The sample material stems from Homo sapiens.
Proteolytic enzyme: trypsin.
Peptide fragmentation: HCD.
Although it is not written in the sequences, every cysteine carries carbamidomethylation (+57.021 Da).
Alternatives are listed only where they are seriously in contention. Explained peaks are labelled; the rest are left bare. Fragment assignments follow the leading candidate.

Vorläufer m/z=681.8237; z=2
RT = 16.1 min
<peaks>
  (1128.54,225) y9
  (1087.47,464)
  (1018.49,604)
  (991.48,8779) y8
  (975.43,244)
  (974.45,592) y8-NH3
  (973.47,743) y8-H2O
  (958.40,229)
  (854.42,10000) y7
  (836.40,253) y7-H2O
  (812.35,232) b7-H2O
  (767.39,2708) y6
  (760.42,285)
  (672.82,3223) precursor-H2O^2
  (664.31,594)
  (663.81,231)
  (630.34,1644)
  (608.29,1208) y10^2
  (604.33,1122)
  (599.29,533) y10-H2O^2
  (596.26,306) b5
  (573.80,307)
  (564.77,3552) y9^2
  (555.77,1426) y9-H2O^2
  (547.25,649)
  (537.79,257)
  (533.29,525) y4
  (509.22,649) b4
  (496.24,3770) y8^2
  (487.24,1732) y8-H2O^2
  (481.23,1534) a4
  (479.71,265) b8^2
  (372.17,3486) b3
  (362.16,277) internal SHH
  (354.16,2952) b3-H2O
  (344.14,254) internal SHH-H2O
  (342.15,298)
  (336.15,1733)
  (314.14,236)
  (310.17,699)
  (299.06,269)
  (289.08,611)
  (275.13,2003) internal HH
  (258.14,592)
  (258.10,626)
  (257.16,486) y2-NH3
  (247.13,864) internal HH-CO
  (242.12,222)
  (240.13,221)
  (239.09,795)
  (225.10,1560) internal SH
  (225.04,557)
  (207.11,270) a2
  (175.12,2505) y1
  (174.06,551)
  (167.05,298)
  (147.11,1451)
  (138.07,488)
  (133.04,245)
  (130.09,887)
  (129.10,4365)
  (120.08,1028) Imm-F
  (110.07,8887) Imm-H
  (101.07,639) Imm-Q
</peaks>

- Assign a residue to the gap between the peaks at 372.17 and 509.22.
  The spacing of 137.05 matches histidine (H), whose residue mass is 137.06.

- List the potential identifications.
  FSHHSYAQMVR (confidence 99%)

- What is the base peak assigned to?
  m/z 854.42 corresponds to y7, i.e. the last 7 residues (SYAQMVR), charge 1+.

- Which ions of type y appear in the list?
  y1, y4, y6, y7, y8, y9 and y10.